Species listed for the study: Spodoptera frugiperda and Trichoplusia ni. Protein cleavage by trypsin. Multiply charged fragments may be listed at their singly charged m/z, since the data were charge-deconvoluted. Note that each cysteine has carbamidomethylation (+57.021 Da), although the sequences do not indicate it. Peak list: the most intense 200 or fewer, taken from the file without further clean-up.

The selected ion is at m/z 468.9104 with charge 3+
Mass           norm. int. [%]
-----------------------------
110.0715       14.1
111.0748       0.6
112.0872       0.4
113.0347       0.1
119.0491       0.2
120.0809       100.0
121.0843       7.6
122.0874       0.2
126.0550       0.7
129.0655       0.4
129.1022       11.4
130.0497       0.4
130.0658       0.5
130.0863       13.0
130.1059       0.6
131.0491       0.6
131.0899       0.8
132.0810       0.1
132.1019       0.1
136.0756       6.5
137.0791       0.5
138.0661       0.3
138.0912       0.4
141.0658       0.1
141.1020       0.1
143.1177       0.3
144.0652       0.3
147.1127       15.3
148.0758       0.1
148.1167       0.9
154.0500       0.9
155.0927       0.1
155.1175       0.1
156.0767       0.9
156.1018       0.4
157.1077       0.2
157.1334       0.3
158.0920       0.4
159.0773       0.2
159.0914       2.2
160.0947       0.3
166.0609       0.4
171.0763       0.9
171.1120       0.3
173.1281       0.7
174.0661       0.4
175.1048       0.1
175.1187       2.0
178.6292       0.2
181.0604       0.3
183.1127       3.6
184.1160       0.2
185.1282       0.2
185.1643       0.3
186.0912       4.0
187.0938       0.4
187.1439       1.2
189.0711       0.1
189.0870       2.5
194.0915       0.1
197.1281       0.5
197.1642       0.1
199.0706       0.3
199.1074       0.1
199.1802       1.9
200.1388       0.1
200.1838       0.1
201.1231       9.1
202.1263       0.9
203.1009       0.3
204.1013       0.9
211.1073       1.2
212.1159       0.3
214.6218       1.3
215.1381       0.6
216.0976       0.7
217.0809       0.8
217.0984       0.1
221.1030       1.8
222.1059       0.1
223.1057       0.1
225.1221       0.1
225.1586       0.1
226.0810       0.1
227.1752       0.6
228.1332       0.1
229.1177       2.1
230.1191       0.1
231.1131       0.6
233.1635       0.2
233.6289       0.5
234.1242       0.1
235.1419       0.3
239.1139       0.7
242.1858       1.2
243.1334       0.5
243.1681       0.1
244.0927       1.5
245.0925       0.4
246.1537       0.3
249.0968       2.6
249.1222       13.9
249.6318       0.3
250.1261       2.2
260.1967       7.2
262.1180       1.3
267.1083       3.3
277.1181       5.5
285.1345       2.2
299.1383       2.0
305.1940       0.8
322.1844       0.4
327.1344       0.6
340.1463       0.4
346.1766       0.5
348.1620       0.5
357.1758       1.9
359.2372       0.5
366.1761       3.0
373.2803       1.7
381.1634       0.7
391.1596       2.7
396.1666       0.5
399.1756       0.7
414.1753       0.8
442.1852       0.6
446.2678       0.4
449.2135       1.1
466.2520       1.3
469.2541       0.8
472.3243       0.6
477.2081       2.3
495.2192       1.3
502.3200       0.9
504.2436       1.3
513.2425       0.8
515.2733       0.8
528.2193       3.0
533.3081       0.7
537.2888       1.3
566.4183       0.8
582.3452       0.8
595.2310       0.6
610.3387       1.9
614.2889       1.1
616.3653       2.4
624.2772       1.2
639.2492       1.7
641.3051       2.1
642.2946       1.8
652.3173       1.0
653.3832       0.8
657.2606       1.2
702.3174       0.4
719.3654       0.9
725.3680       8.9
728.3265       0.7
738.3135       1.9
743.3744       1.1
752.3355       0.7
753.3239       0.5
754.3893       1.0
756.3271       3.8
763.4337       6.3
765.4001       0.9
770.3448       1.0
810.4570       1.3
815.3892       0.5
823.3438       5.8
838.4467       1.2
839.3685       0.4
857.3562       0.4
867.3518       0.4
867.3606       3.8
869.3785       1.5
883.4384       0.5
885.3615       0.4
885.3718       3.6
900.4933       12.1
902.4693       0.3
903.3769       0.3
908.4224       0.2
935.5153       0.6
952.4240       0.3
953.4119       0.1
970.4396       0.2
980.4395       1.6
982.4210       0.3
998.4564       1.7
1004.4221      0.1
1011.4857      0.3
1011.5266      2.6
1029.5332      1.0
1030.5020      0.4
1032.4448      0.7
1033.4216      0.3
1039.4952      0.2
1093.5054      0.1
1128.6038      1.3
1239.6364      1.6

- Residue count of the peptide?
  Peptide length = 11 residues.

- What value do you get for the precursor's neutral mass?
  Using (m/z − 1.00728) × 3, the mass is 1403.709 Da.

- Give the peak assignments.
  y1 147.11, y2 260.20, y3 373.28, y3(2+) 187.14, y4 502.32, y5 616.37, y6 763.43, y7 900.49, y8 1029.53, y8(2+) 515.27, y9 1128.60, b2 277.12, b8 1032.44, y1-H2O 129.10, y1-NH3 130.09, y2-H2O 242.19, y2-NH3 243.17, y3-NH3(2+) 178.63, y8-H2O 1011.53, y10-H2O 1239.64, b5-H2O 624.28, a2 249.12, int(LL-CO) 199.18, int(EV-CO) 201.12, int(EV-H2O) 211.11, int(EL-CO) 215.14, int(NE-CO) 216.10, int(EL-H2O) 225.12, int(NE-H2O) 226.08, int(LL) 227.18, int(EV) 229.12, int(FN-CO) 234.12, int(EH-CO) 239.11, int(EL) 243.13, int(NE) 244.09, int(EH-H2O) 249.10, int(FN) 262.12, int(EH) 267.11, int(HF) 285.13, int(NEL) 357.18, int(VEH) 366.18, int(FNE) 391.16, int(EHF-H2O) 396.17, int(HFN) 399.18, int(EHF) 414.18, int(EVEH) 495.22, int(FNEL) 504.24, int(VEHF) 513.24, int(EHFN) 528.22, imm H 110.07, imm F 120.08, imm H+i 111.07, imm F+i 121.08, imm F+2i 122.09, y1-NH3+i 131.09, y1+i 148.12, int(LL-CO)+i 200.18, int(EV-CO)+i 202.13, int(NE-CO)+i 217.10, int(EV)+i 230.12, a2+i 250.13

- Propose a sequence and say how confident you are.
  #1 FEVEHFNELLK, 99%

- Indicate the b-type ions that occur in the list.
  b2 and b8.

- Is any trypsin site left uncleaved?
  None were missed.